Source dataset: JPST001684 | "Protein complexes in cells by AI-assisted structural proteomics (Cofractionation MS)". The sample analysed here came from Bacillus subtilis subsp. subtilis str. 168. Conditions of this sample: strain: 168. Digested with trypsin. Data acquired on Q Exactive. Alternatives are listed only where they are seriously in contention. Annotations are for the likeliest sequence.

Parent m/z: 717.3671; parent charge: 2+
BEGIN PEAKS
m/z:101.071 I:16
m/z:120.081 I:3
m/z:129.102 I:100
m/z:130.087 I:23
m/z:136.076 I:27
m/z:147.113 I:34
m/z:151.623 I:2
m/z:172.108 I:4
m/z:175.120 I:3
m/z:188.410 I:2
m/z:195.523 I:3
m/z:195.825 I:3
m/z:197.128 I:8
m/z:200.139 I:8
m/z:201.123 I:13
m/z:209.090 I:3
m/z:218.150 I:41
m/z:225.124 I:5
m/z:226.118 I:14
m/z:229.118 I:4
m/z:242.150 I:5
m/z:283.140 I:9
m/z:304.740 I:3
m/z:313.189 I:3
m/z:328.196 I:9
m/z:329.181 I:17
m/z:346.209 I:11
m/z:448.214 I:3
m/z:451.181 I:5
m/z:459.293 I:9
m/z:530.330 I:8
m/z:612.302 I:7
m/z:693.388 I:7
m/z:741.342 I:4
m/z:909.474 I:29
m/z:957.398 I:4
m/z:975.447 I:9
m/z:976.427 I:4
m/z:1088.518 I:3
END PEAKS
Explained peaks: 147.113 y1+ +K | 218.150 y2+ +A | 346.209 y3+ +Q | 459.293 y4+ +L | 530.330 y5+ +A | 693.388 y6+ +Y | 909.474 y8+ +SE | 225.124 b2+ +(pyro)-QL | 612.302 b6+ | 741.342 b7+ +E | 975.447 b9+ +YA | 1088.518 b10+ +L | 129.102 y1-H2O+ | 130.087 y1-NH3+ | 200.139 y2-H2O+ | 201.123 y2-NH3+ | 328.196 y3-H2O+ | 329.181 y3-NH3+ | 197.128 a2+ | 242.150 internal LQ | 313.189 internal ALQ | 451.181 internal SEYA | 101.071 immonium Q | 136.076 immonium Y
Best match: (pyro)-QLGDKSEYALQAK
Estimated confidence: 99%
Mods: cyclisation to pyroglutamate on the N-terminus
Elemental formula: C63H100N16O22
Precursor error: -0.1 ppm
Intensity explained: 86%
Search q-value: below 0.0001
Source protein: Bifunctional protein GlmU (glmU, A0A6M4JBW5)
Protein positions: 63-75
Organism: Bacillus subtilis
Stretches of unproven order: Q1-L2, G3-K5